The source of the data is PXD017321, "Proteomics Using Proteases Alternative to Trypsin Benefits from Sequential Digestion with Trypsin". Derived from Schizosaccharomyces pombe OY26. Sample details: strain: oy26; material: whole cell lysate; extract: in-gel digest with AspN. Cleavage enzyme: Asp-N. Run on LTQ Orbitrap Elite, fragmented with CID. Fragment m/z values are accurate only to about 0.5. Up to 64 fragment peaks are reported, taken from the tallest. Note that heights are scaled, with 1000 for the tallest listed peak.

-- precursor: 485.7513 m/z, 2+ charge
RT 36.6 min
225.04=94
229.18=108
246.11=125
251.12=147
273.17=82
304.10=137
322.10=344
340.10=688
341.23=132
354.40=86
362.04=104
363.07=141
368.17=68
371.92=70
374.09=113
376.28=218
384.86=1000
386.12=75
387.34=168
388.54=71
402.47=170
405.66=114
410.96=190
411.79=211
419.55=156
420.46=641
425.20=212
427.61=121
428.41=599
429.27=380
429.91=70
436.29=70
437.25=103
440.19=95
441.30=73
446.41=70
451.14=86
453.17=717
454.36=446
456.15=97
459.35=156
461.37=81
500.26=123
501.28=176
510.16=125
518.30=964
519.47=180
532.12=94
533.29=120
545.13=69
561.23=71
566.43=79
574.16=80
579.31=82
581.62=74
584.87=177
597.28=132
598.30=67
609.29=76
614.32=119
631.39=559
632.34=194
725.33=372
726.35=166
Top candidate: DSHIGSKNL, 99%
Mods: none | Formula: C40H67N13O15 | Precursor mass error: +0.1 ppm | Bonds covered: 7 of 8 | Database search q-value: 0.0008 | Species: Schizosaccharomyces pombe | Observed mass: 969.488 Da
Peaks accounted for: 246.11 -> y2, 322.10 -> b3-H2O, 340.10 -> b3, 374.09 -> y3, 384.86 -> y7++, 428.41 -> y8++, 453.17 -> b4, 461.37 -> y4, 500.26 -> y5-H2O, 501.28 -> y5-NH3, 510.16 -> b5, 518.30 -> y5, 519.47 -> y5 13C, 597.28 -> b6, 598.30 -> b6 13C, 614.32 -> y6-NH3, 631.39 -> y6, 632.34 -> y6 13C, 725.33 -> b7, 726.35 -> b7 13C